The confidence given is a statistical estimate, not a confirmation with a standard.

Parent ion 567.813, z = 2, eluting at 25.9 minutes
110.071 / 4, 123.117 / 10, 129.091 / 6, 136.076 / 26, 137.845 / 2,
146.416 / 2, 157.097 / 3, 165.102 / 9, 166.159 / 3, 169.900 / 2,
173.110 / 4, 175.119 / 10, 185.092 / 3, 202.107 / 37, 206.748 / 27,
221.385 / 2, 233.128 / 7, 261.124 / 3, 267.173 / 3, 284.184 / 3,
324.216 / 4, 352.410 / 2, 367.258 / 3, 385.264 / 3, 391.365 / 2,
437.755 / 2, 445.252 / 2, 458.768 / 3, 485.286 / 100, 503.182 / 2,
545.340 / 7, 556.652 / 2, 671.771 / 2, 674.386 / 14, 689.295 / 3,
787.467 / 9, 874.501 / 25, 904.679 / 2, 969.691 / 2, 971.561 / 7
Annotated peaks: [(175.119, "y1+"), (545.340, "y4+"), (674.386, "y5+"), (787.467, "y6+"), (874.501, "y7+"), (437.755, "y7++"), (971.561, "y8+"), (261.124, "b2+"), (233.128, "a2+"), (136.076, "imm. Y")]
Proposed sequence: YPSLEEIKR
Confidence in the match: 0.99
Could also be: none in contention
Modified residues: none
Calculated mass: 1133.6081 Da
Intensity explained: 31%
Cleavages seen: 6 of 8
Neutral mass: 1133.611 Da
Residues whose order the peaks leave open: E6-K8

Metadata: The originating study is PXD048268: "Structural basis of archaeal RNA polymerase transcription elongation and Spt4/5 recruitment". Sample organism: Pyrococcus furiosus. Conditions of this sample: strain: HisOnly; material: His-tag affinity eluate from cell lysate; genotype: plasmid expressing 6xHis-tag only; treatment: pulldown bait: His-tag only (control); time: 12 hours growth; medium: half-strength SME with yeast extract, peptone, pyruvate; setting: 95 °C, anaerobic. Enzyme: trypsin. Spectra from Q Exactive HF.